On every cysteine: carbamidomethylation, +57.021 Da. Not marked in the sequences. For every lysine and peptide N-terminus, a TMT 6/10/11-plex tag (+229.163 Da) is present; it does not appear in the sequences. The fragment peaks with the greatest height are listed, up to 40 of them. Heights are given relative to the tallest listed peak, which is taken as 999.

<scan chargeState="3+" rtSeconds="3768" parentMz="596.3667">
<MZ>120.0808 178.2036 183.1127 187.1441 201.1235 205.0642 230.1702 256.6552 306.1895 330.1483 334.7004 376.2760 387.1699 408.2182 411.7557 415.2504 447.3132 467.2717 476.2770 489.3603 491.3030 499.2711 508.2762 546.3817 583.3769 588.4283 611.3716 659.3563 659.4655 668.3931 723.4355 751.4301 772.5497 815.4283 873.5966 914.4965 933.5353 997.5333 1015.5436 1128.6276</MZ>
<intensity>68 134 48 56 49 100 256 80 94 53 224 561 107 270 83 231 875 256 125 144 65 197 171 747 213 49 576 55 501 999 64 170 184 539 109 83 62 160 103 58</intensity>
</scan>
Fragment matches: y1+ = 376.2760, y2+ = 447.3132, y3+ = 546.3817, y4+ = 659.4655, y5+ = 772.5497, y6+ = 873.5966, b3+ = 415.2504, b5+ = 611.3716, b6+ = 668.3931, b7+ = 815.4283, b8+ = 914.4965, b9+ = 1015.5436, b10+ = 1128.6276, b7-CH4SO+ = 751.4301, b9-H2O+ = 997.5333, a5+ = 583.3769, int. VT-H2O = 183.1127, int. VT = 201.1235, int. GM[+15.9949] = 205.0642, cleaved tag = 230.1702
Rank 1: GAGPVGM[+15.9949]VTLLVAK (prob. 99%)
Modified residues: oxidation on M7
Calculated monoisotopic mass: 1786.0792 Da
Precursor error: -0.5 ppm
Backbone bonds with an ion: 10 of 13
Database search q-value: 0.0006
Source protein: Sorbitol dehydrogenase (Sord, Q64442)
Location: 180-193
Organism: Mus musculus
Termini: one end was not made by the enzyme
Order taken from the database: G1-G3, P4-V5

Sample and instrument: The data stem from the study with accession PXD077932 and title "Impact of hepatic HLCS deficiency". Material from Mus musculus was analysed. Sample conditions: run type: fraction series; material: liver; genotype: Hlcs floxed; time: 24 h fasted; tmt mix: eGFP-injected control and iCre-injected Hlcs liver knockout; fraction: 11. The sample was digested using trypsin. Setup: Orbitrap Fusion Lumos, HCD.